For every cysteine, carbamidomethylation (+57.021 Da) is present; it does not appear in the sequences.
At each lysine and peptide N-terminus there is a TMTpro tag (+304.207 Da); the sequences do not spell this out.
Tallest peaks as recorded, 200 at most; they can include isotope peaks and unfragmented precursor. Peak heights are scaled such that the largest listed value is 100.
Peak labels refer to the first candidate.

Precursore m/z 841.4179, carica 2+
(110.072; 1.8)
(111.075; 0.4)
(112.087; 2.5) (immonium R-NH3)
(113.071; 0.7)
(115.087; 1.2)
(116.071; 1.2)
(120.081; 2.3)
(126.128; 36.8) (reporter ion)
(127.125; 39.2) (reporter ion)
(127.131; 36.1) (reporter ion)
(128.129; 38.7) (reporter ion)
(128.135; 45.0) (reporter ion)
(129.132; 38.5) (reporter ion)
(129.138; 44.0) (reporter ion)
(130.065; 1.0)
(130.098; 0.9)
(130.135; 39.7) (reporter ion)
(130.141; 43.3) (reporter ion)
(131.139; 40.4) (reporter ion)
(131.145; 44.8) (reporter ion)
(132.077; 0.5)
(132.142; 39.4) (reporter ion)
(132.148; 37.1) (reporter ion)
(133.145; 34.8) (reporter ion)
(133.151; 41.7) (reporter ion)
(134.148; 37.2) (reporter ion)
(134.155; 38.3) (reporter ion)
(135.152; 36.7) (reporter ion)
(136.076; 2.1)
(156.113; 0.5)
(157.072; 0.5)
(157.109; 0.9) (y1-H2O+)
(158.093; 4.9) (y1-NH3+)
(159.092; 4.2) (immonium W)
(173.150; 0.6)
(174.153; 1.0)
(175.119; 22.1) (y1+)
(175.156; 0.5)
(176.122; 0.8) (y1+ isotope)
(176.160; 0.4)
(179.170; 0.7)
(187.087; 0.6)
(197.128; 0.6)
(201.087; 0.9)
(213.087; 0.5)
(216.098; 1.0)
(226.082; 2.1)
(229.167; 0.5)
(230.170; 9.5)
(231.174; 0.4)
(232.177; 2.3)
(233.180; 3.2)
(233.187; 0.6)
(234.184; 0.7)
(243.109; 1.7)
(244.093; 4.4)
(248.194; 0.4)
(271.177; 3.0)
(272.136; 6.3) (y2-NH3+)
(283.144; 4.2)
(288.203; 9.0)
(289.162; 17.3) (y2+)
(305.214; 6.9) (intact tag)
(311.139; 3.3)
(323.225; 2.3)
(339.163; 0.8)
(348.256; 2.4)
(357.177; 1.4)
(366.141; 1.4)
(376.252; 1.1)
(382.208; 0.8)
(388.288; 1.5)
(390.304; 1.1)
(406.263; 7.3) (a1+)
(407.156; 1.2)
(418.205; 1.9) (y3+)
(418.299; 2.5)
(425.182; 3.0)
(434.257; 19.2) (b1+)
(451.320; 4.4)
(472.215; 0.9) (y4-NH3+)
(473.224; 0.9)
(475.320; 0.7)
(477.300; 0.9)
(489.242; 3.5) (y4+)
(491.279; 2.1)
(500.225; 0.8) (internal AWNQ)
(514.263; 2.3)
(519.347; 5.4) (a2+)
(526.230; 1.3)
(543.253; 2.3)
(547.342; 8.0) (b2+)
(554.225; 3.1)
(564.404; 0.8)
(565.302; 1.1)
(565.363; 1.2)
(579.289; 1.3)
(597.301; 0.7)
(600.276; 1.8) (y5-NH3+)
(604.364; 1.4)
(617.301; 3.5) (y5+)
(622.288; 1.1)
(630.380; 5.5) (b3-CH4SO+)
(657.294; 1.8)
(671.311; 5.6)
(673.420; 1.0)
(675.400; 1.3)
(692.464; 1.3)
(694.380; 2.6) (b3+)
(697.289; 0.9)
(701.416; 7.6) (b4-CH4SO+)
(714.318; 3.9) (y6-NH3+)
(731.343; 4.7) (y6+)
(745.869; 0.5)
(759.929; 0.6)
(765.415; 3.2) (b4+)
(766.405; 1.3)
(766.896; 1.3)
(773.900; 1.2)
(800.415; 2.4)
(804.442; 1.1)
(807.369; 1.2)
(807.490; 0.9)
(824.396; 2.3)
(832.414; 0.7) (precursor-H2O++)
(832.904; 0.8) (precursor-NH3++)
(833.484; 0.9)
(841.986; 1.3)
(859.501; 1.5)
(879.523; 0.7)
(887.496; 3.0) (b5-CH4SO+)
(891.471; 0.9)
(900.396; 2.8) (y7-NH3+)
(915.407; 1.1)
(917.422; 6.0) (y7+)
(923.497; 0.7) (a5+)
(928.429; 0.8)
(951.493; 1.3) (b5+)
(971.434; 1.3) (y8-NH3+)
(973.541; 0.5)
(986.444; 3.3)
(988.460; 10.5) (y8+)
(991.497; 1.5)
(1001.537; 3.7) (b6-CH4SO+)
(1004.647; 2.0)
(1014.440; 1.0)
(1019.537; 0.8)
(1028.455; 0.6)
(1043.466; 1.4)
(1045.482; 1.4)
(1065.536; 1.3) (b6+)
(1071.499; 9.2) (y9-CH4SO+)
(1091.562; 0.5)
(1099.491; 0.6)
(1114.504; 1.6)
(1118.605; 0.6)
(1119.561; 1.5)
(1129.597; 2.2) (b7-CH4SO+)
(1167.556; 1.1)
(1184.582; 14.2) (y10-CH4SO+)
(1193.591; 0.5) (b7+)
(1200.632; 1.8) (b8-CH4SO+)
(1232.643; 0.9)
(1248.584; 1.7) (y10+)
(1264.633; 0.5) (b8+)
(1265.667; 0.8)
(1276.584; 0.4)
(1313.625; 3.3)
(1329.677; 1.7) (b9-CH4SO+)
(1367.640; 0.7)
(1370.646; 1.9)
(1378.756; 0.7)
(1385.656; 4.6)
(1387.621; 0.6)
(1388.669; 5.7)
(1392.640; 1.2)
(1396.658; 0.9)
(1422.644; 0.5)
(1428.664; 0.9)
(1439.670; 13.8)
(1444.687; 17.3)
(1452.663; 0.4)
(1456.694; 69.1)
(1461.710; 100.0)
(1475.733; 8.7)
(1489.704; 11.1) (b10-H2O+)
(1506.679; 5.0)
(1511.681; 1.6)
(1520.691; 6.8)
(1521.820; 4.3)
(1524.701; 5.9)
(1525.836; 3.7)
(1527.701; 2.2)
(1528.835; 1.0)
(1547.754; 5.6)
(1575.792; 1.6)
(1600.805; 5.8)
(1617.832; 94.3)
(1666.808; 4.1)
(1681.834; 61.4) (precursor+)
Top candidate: ELM[Oxidation]AWNQAENR
Confidence: 99%
Chemical formula: C65[13C]7H113N19[15N]2O23S | Calculated mass: 1680.8214 Da | Mass error: -0.1 ppm | Intensity explained: 65% | Bond coverage: 10 of 10 | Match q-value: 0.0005 | Source protein: Small ribosomal subunit protein mS26 (MRPS26, Q9BYN8) | Protein positions: 104-114 | Order not shown by the fragments: none

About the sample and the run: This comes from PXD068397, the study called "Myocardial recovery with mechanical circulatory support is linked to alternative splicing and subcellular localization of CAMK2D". This one is from Homo sapiens. The peptides come from proteins digested with trypsin. For these measurements the instrument was Q Exactive HF-X. Fragments with a clear isotope pattern were recalculated as singly charged ions.